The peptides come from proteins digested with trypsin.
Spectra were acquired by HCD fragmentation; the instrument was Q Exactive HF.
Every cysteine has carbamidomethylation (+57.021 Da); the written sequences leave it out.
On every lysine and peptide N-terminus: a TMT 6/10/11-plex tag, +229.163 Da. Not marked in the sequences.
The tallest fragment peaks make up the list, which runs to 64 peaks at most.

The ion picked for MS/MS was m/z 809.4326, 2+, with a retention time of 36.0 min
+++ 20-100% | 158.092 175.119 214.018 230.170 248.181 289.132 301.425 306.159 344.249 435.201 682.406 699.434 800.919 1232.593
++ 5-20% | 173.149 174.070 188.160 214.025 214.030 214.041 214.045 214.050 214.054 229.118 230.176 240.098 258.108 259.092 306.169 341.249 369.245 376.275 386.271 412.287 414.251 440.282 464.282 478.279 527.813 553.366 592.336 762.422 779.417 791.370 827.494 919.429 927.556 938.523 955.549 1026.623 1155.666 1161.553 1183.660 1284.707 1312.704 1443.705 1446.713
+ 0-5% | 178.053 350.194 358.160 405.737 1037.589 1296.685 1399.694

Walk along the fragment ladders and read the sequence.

The 2+ precursor at m/z 809.4326 corresponds to a neutral mass of 1616.851 Da.

The y-ion series, read from the C-terminus, with a start of 19.018 (water plus a proton):
y1 175.119: +156.101 = R
y2 306.159: +131.040 = M
y3 435.201: +129.042 = E
y? 791.370: +356.169 = residues not identified by this step
y? 919.429: +128.059 = Q
y? 1161.553: +242.124 = a gap that may be E + L/I (this step gives no order)
y? 1232.593: +71.040 = A
The last y ion falls 385.26 short of MH+, which corresponds to R with the terminal +229.16

For the b series, read from the N-terminus and start from a proton (1.007):
b1 386.271: +385.264 = R with the terminal +229.16
b? 699.434: +313.163 = residues not identified by this step
b? 827.494: +128.060 = Q
b? 955.549: +128.055 = Q
b? 1183.660: +228.111 = a gap that may be D + L/I, or E + V, or M + P (this step gives no order)
b? 1312.704: +129.044 = E
Remainder from the last b ion to MH+ minus water: 287.14 = a gap that may be M + R, or T + W (this step gives no order)

So far the sequence reads RA[242.124 Da]QQ[228.111 Da]EMR, with masses in place of the unread parts.

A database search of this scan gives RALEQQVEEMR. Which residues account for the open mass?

- LE: calculated 242.127, observed 242.124
- VE: calculated 228.111, observed 228.111
Whole peptide: calculated 1616.851 Da, measured 1616.851.

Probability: 99%
Ion assignments: y1-NH3 158.092 | y1 175.119 | internal VE 229.118 | intact tag 230.170 | internal EQ-H2O 240.098 | internal EQ 258.108 | internal EE 259.092 | y2-NH3 289.132 | y2 306.159 | internal VEE 358.160 | b1 386.271 | b5-NH3²⁺ 405.737 | b5²⁺ 414.251 | y3 435.201 | b2-NH3 440.282 | b6²⁺ 478.279 | b7²⁺ 527.813 | b3-NH3 553.366 | b8²⁺ 592.336 | b4-NH3 682.406 | b4 699.434 | y6 791.370 | prec-NH3²⁺ 800.919 | b5 827.494 | y7 919.429 | a6 927.556 | b6-NH3 938.523 | b6 955.549 | b7-NH3 1037.589 | a8 1155.666 | y9 1161.553 | b8 1183.660 | y10 1232.593 | a9 1284.707 | b9 1312.704